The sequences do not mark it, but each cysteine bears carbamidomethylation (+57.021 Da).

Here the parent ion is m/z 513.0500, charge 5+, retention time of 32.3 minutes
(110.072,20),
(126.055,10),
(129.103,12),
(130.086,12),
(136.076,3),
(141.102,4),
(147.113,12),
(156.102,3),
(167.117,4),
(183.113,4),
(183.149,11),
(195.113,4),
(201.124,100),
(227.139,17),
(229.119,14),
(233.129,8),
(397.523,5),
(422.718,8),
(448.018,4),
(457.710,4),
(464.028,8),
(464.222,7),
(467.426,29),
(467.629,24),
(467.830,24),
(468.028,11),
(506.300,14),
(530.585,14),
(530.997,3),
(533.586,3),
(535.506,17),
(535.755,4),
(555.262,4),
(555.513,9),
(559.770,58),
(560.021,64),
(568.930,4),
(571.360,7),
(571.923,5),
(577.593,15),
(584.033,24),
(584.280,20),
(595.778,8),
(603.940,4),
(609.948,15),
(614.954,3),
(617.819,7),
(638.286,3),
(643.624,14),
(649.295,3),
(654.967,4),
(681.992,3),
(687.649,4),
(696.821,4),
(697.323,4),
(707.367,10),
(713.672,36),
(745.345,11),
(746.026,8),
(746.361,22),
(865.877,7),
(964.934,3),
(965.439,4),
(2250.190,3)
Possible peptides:
1) DLPPPISHDGSRQDMAHSNPYVK (0.90)
Modified residues: none | Elemental formula: C110H169N33O36S | Calculated monoisotopic mass: 2560.2129 Da | Explained intensity: 47% | Bond coverage: 10 of 22 | Protein: Synaptotagmin-17 (SYT17, Q9BSW7) | Protein's organism: Homo sapiens | Measured neutral mass: 2560.214 Da
Fragment annotation: y1 147.113, y4 506.300, y6 707.367, y7++ 422.718, y14+++ 530.585, y15+++ 568.930, y17++ 964.934, y17+++ 643.624, y19+++ 713.672, y20+++ 746.026, y20^5 448.018, y21^5 467.426, b2 229.119, y1-H2O 129.103, y1-NH3 130.086, a2 201.124, imm(H) 110.072, imm(Y) 136.076, y21^5 isotope 467.629, y21^5 2nd isotope 467.830, y21^5 3rd isotope 468.028, y17++ isotope 965.439

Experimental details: The sample analysed here came from Homo sapiens. The protease used was trypsin. Fragmentation: HCD.